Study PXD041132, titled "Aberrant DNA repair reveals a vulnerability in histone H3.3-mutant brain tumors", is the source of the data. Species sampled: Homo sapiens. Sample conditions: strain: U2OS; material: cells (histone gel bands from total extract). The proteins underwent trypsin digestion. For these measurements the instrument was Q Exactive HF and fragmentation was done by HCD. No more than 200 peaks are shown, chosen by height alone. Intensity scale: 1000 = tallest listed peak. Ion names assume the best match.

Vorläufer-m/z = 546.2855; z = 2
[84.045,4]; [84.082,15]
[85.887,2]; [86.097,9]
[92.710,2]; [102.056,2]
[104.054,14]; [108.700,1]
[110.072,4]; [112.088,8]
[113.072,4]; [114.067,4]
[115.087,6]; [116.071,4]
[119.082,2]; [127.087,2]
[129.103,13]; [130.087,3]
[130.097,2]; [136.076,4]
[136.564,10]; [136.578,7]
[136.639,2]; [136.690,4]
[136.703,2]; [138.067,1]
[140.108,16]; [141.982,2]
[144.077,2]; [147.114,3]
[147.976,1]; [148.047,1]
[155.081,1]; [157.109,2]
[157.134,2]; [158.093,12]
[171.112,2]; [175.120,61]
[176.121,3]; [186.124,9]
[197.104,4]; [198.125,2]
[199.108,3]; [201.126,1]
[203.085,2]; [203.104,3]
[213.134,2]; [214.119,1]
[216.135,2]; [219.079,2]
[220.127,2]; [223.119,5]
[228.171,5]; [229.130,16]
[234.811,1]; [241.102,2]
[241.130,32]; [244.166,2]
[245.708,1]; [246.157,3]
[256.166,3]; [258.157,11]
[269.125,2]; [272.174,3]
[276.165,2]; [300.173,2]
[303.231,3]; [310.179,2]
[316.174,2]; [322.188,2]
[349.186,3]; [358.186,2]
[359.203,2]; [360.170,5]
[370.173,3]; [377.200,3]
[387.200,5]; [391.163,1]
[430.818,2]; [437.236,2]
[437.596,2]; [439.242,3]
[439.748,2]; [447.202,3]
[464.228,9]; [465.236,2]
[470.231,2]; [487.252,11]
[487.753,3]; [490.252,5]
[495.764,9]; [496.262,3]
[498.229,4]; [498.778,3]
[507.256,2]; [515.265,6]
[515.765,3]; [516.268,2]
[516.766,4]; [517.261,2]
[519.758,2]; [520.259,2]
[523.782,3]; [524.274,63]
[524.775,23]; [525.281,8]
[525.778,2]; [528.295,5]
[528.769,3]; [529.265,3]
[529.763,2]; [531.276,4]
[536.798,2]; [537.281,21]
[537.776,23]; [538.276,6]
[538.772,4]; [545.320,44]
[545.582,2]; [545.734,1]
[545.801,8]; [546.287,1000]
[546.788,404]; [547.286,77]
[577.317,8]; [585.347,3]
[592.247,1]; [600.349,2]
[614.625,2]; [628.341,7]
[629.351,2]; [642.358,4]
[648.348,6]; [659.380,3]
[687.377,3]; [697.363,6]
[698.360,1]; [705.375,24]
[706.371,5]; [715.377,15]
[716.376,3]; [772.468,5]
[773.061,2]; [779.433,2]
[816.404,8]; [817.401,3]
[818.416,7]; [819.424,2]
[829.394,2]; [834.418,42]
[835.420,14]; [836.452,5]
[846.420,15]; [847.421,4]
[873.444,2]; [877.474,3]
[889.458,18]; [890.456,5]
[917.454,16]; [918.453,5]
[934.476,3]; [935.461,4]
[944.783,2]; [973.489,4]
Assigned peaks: 175.12 y1 +R; 246.16 y2 +A; 377.20 y3 +M; 464.23 y4 +S; 577.32 y5 +L; 648.35 y6 +A; 705.38 y7 +G; 834.42 y8 +E; 495.76 y9²⁺ +R; 258.16 b2 +TR; 387.20 b3 +E; 515.27 b5 +GA; 628.34 b6 +L; 715.38 b7 +S; 358.19 b7²⁺; 846.42 b8 +M; 917.45 b9 +A; 157.11 y1-H2O; 158.09 y1-NH3; 229.13 y2-NH3; 360.17 y3-NH3; 447.20 y4-NH3; 816.40 y8-H2O; 973.49 y9-NH3; 487.25 y9-NH3²⁺; 241.13 b2-NH3; 370.17 b3-NH3; 498.23 b5-NH3; 697.36 b7-H2O; 349.19 b7-H2O²⁺; 829.39 b8-NH3; 359.20 a3; 600.35 a6; 687.38 a7; 889.46 a9; 537.28 p-H2O²⁺; 537.78 p-NH3²⁺; 546.29 p²⁺; 201.13 LS internal; 203.09 MA internal; 219.08 SM internal; 84.05 imm(E-H2O); 86.10 imm(L/I); 102.06 imm(E); 104.05 imm(M); 112.09 imm(R-NH3); 176.12 y1 13C; 465.24 y4 13C; 487.75 y9-NH3²⁺ 13C; 496.26 y9²⁺ 13C; 516.27 b5 13C; 538.28 p-NH3²⁺ 13C; 546.79 p²⁺ 13C; 547.29 p²⁺ 13C2; 716.38 b7 13C; 817.40 y8-H2O 13C; 835.42 y8 13C; 847.42 b8 13C; 890.46 a9 13C; 918.45 b9 13C
Putative peptide: TREGALSMAR 99%
Modifications: none | Error: +1.0 ppm | Matched intensity: 81% | Bonds covered: 9 of 9 | Taxon: Homo sapiens | Neutral mass: 1090.556 Da | Order not fixed by the main ion series: none